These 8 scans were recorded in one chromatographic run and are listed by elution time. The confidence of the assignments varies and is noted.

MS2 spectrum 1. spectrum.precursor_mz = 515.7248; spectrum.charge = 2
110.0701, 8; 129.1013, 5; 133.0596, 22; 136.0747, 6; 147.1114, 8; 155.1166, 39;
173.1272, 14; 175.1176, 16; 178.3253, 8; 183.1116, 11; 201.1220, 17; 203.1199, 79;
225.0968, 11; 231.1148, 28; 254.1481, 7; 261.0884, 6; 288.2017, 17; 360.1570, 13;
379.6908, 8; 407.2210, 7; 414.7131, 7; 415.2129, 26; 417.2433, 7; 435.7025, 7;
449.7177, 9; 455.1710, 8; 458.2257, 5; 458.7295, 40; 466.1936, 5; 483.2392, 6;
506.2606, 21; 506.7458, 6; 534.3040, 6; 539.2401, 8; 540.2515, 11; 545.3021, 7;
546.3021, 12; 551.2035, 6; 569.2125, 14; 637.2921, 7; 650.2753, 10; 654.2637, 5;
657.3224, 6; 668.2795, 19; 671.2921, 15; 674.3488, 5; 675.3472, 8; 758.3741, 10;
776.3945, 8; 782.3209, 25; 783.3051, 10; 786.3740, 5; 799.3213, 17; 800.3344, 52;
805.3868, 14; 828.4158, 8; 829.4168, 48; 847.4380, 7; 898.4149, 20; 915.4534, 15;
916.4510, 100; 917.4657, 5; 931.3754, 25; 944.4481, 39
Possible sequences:
- VMEMGHNVN: confident, 99%
Elemental formula: C41H67N13O14S2
Specificity: one end was not made by the enzyme
Peak assignments:
y1: 133.0596
y5: 540.2515
y6: 671.2921
y7: 800.3344
y8: 931.3754
y8^2: 466.1936
b2: 231.1148
b3: 360.1570
b7: 799.3213
y6-NH3: 654.2637
y7-H2O: 782.3209
y7-NH3: 783.3051
a2: 203.1199
internal-EMGH: 455.1710
imm(H): 110.0701

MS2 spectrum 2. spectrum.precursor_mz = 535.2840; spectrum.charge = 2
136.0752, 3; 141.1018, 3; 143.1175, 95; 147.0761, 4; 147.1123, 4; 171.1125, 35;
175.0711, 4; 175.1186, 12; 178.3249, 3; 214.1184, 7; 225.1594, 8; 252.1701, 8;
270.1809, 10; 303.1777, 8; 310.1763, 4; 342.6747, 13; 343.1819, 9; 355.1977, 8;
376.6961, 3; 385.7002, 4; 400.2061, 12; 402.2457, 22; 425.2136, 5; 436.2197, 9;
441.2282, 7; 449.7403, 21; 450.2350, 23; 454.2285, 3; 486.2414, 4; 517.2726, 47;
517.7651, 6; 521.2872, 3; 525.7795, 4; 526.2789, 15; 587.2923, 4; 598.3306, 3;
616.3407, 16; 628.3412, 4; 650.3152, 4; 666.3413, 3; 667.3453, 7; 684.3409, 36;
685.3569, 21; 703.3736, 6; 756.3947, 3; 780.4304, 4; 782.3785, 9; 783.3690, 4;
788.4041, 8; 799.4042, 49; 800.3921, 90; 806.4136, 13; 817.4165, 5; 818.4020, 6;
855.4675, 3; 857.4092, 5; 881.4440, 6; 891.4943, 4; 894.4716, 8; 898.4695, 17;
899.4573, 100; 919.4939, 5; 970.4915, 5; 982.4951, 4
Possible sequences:
- GIVN(-nh3)SVDVQR: leaning, 75%
Peak assignments:
y1: 175.1186
y2: 303.1777
y3: 402.2457
y4: 517.2726
y5: 616.3407
y6: 703.3736
y7: 800.3921
y8: 899.4573
y8^2: 450.2350
b2: 171.1125
b3: 270.1809
b5: 454.2285
y5-H2O: 598.3306
y6-H2O: 685.3569
y6-H2O^2: 343.1819
y7-H2O: 782.3785
y7-NH3: 783.3690
y8-H2O: 881.4440
y8-H2O^2: 441.2282
b3-H2O: 252.1701
b5-H2O: 436.2197
b7-H2O: 650.3152
a2: 143.1175
p-H2O^2: 526.2789
internal-IVN(-nh3): 310.1763

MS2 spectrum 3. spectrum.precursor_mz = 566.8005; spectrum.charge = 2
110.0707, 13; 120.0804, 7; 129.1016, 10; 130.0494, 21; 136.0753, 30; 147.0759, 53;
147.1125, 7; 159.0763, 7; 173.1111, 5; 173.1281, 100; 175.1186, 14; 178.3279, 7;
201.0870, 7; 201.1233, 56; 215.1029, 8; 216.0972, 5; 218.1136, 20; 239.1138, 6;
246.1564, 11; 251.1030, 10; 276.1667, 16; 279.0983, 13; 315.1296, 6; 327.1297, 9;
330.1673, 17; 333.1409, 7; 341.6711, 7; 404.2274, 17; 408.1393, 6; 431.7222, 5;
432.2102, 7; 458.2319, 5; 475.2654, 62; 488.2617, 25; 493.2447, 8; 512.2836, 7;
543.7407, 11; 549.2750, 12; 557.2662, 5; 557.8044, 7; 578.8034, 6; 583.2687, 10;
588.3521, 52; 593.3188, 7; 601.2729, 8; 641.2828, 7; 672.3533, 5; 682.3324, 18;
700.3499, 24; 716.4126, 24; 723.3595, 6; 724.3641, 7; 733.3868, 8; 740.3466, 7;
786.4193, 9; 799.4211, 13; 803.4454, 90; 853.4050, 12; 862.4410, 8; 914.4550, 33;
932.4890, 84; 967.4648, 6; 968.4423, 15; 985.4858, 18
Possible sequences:
- SLESQLAQTR: confident, 99%
Elemental formula: C46H81N15O18
Specificity: one end was not made by the enzyme
Peak assignments:
y1: 175.1186
y2: 276.1667
y3: 404.2274
y4: 475.2654
y5: 588.3521
y6: 716.4126
y7: 803.4454
y8: 932.4890
b2: 201.1233
b3: 330.1673
y4-NH3: 458.2319
y7-NH3: 786.4193
y8-H2O: 914.4550
a2: 173.1281
p-H2O^2: 557.8044
internal-SQ: 216.0972

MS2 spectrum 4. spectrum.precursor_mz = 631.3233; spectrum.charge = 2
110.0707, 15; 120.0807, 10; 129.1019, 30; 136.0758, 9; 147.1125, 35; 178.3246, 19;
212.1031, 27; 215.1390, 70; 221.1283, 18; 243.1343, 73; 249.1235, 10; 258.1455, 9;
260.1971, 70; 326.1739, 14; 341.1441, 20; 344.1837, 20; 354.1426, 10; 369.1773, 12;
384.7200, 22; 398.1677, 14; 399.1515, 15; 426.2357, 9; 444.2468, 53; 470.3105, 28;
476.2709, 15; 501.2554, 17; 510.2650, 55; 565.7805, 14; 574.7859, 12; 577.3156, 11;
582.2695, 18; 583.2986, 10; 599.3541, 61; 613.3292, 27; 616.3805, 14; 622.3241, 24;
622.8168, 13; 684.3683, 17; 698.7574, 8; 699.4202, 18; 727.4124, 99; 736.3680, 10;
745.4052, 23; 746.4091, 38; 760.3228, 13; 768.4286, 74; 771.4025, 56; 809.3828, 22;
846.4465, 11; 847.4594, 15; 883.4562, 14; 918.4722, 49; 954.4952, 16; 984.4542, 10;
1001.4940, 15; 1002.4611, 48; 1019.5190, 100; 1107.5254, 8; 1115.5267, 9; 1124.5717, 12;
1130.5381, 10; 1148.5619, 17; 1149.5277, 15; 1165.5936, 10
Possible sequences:
- LETFSAHTDLK: confident, 99%
Elemental formula: C56H88N14O19
Specificity: one end was not made by the enzyme
Peak assignments:
y1: 147.1125
y2: 260.1971
y4: 476.2709
y5: 613.3292
y6: 684.3683
y7: 771.4025
y8: 918.4722
y9: 1019.5190
y9^2: 510.2650
y10: 1148.5619
y10^2: 574.7859
b2: 243.1343
b3: 344.1837
b9: 1002.4611
b10: 1115.5267
y1-H2O: 129.1019
y9-H2O: 1001.4940
y9-H2O^2: 501.2554
y10-H2O: 1130.5381
y10-H2O^2: 565.7805
b3-H2O: 326.1739
b9-H2O: 984.4542
a2: 215.1390
p-H2O^2: 622.3241
p-NH3^2: 622.8168
internal-TF-CO: 221.1283
internal-TF: 249.1235
internal-HTD: 354.1426
imm(H): 110.0707
imm(F): 120.0807

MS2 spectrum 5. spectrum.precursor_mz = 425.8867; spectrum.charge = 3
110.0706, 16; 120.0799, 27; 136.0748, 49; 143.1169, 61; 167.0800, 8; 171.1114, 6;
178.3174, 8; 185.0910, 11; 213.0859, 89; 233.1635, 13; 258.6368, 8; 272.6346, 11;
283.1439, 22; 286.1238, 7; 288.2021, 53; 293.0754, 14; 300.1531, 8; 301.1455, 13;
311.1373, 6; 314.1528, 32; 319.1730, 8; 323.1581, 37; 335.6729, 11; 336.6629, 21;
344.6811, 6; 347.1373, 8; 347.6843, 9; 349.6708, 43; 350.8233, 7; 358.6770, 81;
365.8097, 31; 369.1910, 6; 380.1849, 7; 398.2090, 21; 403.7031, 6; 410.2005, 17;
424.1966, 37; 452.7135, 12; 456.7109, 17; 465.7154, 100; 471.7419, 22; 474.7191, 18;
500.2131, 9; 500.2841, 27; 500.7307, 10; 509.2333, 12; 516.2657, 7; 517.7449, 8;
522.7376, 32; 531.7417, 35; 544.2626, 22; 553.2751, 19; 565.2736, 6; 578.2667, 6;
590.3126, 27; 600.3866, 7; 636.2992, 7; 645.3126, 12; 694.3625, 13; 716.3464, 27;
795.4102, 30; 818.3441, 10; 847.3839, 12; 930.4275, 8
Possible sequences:
- GIYFTGHPDLR: confident, 99%
Elemental formula: C59H86N16O16
Specificity: one end was not made by the enzyme
Peak assignments:
y2: 288.2021
y4: 500.2841
y5^2: 319.1730
y6: 694.3625
y6^2: 347.6843
y7: 795.4102
y7^2: 398.2090
y8^2: 471.7419
y9^2: 553.2751
b2: 171.1114
y9-H2O^2: 544.2626
a2: 143.1169
imm(H): 110.0706
imm(F): 120.0799
imm(Y): 136.0748

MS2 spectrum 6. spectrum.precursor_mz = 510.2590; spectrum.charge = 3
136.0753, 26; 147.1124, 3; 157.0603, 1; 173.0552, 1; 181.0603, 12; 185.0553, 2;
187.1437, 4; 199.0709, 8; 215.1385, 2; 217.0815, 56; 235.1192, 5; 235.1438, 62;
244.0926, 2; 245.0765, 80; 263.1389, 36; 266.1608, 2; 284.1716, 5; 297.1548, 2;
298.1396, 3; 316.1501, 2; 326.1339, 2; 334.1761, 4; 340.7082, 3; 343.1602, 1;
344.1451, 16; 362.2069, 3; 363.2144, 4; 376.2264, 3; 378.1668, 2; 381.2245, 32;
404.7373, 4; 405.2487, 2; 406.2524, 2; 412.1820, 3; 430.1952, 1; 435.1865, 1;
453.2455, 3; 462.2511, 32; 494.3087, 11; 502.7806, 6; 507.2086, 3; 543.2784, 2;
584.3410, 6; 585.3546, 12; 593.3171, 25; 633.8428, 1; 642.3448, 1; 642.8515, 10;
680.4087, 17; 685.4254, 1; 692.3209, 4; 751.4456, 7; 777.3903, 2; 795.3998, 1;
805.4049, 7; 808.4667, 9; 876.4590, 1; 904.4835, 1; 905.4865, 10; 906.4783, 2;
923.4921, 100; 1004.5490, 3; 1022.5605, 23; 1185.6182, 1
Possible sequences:
- DEVYVN(deam)GASVLPHK: confident, 99%
Elemental formula: C68H105N17O23
Peak assignments:
y1: 147.1124
y2: 284.1716
y3: 381.2245
y4: 494.3087
y6: 680.4087
y6^2: 340.7082
y7: 751.4456
y7^2: 376.2264
y8: 808.4667
y8^2: 404.7373
y9: 923.4921
y9^2: 462.2511
y10: 1022.5605
y11: 1185.6182
y11^2: 593.3171
y12^2: 642.8515
b2: 245.0765
b3: 344.1451
b4: 507.2086
y2-H2O: 266.1608
y3-H2O: 363.2144
y9-H2O: 905.4865
y9-H2O^2: 453.2455
y10-H2O: 1004.5490
y10-H2O^2: 502.7806
y12-H2O^2: 633.8428
b3-H2O: 326.1339
a2: 217.0815
a3: 316.1501
internal-N(deam)G: 173.0552
internal-PH: 235.1192
internal-VY-CO: 235.1438
internal-N(deam)GA: 244.0926
internal-VY: 263.1389
internal-VN(deam)GA: 343.1602
internal-VYV: 362.2069
internal-YVN(deam): 378.1668
internal-YVN(deam)G: 435.1865
imm(Y): 136.0753

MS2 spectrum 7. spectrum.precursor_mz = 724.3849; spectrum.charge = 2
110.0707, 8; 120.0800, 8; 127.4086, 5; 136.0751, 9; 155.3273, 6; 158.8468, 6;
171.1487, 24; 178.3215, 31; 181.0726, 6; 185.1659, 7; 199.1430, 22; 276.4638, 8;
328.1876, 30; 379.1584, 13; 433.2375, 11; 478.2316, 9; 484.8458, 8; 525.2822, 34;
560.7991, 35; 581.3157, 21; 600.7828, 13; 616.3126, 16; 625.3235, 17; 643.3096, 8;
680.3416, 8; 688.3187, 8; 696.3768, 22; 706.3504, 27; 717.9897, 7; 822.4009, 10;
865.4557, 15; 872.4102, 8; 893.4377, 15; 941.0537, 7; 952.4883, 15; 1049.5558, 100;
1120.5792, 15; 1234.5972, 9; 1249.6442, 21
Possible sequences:
- VVEAPSPSHALANR: fairly confident, 90%
Elemental formula: C62H102N20O20
Specificity: one end was not made by the enzyme
Peak assignments:
y8: 865.4557
y8^2: 433.2375
y9: 952.4883
y10: 1049.5558
y10^2: 525.2822
y11: 1120.5792
y11^2: 560.7991
y12: 1249.6442
y12^2: 625.3235
b2: 199.1430
b3: 328.1876
y12-H2O^2: 616.3126
a2: 171.1487
imm(H): 110.0707

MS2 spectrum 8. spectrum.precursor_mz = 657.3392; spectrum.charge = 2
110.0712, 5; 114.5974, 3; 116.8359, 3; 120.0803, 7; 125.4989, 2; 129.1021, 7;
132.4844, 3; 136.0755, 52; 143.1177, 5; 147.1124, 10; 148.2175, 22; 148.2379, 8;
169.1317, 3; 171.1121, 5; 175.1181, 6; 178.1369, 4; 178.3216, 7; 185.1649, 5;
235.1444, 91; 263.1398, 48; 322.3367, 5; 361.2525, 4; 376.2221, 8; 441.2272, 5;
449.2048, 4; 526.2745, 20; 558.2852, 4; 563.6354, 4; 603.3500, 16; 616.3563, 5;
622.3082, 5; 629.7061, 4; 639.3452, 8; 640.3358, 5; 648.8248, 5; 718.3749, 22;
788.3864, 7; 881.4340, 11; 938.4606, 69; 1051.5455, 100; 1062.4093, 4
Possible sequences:
- YVLGYDGGLQTK: confident, 99%
Elemental formula: C60H92N14O19
Specificity: one end was not made by the enzyme
Peak assignments:
y1: 147.1124
y6: 603.3500
y7: 718.3749
y8: 881.4340
y8^2: 441.2272
y10: 1051.5455
y10^2: 526.2745
b2: 263.1398
b3: 376.2221
b9: 938.4606
y1-H2O: 129.1021
a2: 235.1444
p-NH3^2: 648.8248
internal-LG-CO: 143.1177
internal-LG: 171.1121
internal-LGYD: 449.2048
imm(Y): 136.0755

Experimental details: Organisms in this study: Yarrowia lipolytica and Rhodotorula toruloides. Conditions of this sample: strain: IFO0880; material: cells; method: label-free data-dependent acquisition, Orbitrap Fusion Lumos. Proteins were digested with trypsin. MS/MS fragmentation: HCD.